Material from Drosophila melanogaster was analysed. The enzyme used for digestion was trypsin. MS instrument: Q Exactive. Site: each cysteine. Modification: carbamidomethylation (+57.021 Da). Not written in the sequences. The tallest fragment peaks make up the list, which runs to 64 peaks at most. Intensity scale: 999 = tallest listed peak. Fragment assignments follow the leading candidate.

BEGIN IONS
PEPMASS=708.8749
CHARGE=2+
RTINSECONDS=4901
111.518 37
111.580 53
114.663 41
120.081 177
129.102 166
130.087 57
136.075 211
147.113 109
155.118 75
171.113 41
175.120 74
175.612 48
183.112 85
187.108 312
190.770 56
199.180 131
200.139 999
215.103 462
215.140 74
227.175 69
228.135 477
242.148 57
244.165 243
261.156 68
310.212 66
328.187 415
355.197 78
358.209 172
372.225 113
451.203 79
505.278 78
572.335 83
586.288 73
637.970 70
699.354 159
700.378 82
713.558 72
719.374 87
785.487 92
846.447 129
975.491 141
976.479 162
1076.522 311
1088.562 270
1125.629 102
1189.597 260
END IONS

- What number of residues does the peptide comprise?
  12 amino acid residues.

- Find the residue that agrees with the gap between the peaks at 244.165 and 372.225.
  For a gap of 128.060, the match is glutamine (Q), with residue mass 128.059.

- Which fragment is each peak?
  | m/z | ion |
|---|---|
| 147.113 | y1 +K |
| 244.165 | y2 +P |
| 372.225 | y3 +Q |
| 572.335 | y5 +SI |
| 719.374 | y6 +M[+15.9949] |
| 1076.522 | y9 +DEI |
| 1189.597 | y10 +L |
| 228.135 | b2 +NI |
| 129.102 | y1-H2O |
| 130.087 | y1-NH3 |
| 355.197 | y3-NH3 |
| 200.139 | a2 |

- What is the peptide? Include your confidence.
  1. NILDEIM[+15.9949]SIQPK (prob. 99%)